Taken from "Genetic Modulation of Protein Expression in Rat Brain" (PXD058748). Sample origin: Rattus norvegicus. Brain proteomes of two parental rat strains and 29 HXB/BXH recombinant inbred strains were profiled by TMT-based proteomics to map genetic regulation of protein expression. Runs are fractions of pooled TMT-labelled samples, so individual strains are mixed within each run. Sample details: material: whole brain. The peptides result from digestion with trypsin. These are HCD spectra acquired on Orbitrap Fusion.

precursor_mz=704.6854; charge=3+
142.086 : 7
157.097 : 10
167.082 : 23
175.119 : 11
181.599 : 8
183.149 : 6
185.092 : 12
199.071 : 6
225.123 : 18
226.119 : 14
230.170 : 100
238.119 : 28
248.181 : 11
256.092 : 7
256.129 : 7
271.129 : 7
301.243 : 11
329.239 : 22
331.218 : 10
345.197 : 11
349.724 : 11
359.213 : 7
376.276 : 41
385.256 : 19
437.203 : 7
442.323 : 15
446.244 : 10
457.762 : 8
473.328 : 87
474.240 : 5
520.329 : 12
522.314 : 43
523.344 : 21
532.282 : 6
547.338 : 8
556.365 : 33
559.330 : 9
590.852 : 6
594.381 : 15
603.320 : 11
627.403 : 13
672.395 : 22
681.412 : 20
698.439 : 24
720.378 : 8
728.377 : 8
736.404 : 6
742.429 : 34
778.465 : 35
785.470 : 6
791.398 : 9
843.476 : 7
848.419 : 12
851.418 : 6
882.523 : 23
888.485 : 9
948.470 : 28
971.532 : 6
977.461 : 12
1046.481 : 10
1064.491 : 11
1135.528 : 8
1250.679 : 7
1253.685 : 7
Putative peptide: [TMT6plex]-VLNADTQEPM[Oxidation]MDHPLR, probability 0.60; else [TMT6plex]-VLNADTQEPMM[Oxidation]DHPLR, probability 0.40
These differ only in where the modification sits.
Matched peaks under the best match:
- 230.170: tag ion
- 522.314: y(4)
- 742.429: b(5)
- 556.365: b(3)
- 948.470: y(8)-CH4SO
- 329.239: b(1)
- 385.256: y(3)
- 442.323: b(2)
- 627.403: b(4)
- 175.119: y(1)
- 301.243: a(1)
- 843.476: b(6)
- 971.532: b(7)
- 851.418: y(7)-CH4SO